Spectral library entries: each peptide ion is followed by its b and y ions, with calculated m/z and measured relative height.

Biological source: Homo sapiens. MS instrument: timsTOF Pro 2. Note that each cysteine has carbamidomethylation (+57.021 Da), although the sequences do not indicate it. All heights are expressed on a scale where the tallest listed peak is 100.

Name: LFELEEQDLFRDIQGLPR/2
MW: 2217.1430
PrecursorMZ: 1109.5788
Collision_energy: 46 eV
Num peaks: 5
503.286 50 b4
570.336 96 y5
683.420 100 y6
798.447 22 y7
1214.700 65 y10

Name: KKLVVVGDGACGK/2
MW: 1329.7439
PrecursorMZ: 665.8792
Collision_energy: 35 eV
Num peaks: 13
364.165 79 y3
370.281 19 b3
469.350 45 b4
492.223 42 y5
568.418 100 b5
664.272 55 y7
667.487 19 b6
763.340 21 y8
839.535 21 b8
862.409 51 y9
896.556 42 b9
961.477 42 y10
1074.561 21 y11

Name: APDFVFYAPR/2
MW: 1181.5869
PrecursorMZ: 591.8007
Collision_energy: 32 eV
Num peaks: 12
272.172 7 y2
284.124 19 b3
343.209 16 y3
431.193 22 b4
506.272 51 y4
530.261 18 b5
653.341 100 y5
752.409 40 y6
840.393 11 b7
899.477 17 y7
1014.504 46 y8
1111.557 3 y9

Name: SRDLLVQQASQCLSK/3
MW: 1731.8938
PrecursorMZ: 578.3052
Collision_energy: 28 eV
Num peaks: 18
234.145 57 y2
342.706 67 b6²⁺
347.229 42 y3
359.167 79 b3
406.735 59 b7²⁺
472.251 49 b4
507.260 47 y4
585.336 100 b5
635.318 42 y5
684.404 74 b6
722.350 30 y6
793.387 65 y7
812.462 54 b7
921.446 91 y8
940.521 47 b8
1011.558 30 b9
1049.504 48 y9
1098.590 14 b10

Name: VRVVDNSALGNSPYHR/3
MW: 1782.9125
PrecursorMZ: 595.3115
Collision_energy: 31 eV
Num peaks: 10
342.195 82 b6²⁺
355.245 15 b3
454.314 47 b4
475.241 61 y3
569.341 57 b5
572.294 35 y4
770.416 54 b7
830.390 15 y7
841.453 100 b8
943.474 71 y8

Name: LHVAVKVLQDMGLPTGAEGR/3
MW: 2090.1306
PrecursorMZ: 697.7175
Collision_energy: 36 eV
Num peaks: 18
251.150 60 b2
344.175 50 y7²⁺
350.219 22 b3
361.183 13 y3
421.256 38 b4
489.242 81 y5
552.332 11 b10²⁺
590.289 100 y6
617.852 56 b11²⁺
687.342 78 y7
751.432 29 b14²⁺
786.414 23 y15²⁺
857.448 26 y9
860.572 13 b8
988.488 41 y10
1103.515 26 y11
1231.574 11 y12
1344.658 33 y13

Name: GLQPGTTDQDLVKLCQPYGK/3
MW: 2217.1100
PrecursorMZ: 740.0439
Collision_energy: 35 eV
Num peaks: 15
299.171 12 b3
464.250 42 y4
497.263 13 y8²⁺
546.797 53 y9²⁺
592.309 46 y5
603.339 52 y10²⁺
655.341 47 b7
677.354 52 b13²⁺
724.882 12 y12²⁺
752.340 13 y6
832.919 60 y14²⁺
960.480 100 y17²⁺
993.519 13 y8
1007.999 15 b18²⁺
1092.587 12 y9

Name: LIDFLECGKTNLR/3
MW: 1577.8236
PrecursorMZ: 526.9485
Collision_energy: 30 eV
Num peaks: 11
402.246 14 y3
424.724 55 y7²⁺
489.245 27 y8²⁺
503.294 33 y4
545.787 100 y9²⁺
589.300 60 b10²⁺
619.322 37 y10²⁺
631.389 12 y5
676.835 12 y11²⁺
688.410 26 y6
848.441 40 y7

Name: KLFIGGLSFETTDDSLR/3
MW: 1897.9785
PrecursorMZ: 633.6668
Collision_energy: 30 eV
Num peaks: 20
175.119 43 y1
353.672 18 y6²⁺
375.235 46 y3
389.255 34 b3
408.753 23 b8²⁺
490.262 67 y4
502.339 20 b4
542.251 19 y9²⁺
597.332 57 b11²⁺
605.289 100 y5
616.382 31 b6
706.337 41 y6
729.466 46 b7
807.384 54 y7
816.498 34 b8
936.427 18 y8
963.566 48 b9
1083.495 18 y9
1092.609 20 b10
1193.656 21 b11

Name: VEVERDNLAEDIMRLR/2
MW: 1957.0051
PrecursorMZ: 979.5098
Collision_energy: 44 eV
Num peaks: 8
288.203 16 y2
613.330 51 b5
688.429 36 y5
728.357 36 b6
803.456 16 y6
1026.521 100 b9
1155.564 41 b10
1230.662 19 y10

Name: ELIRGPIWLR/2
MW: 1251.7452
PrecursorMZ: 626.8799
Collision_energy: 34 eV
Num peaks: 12
243.134 15 b2
474.282 86 y3
512.319 39 b4
569.341 62 b5
587.366 100 y4
684.419 31 y5
741.441 72 y6
779.477 62 b7
897.542 36 y7
965.557 68 b8
1010.626 27 y8
1078.641 15 b9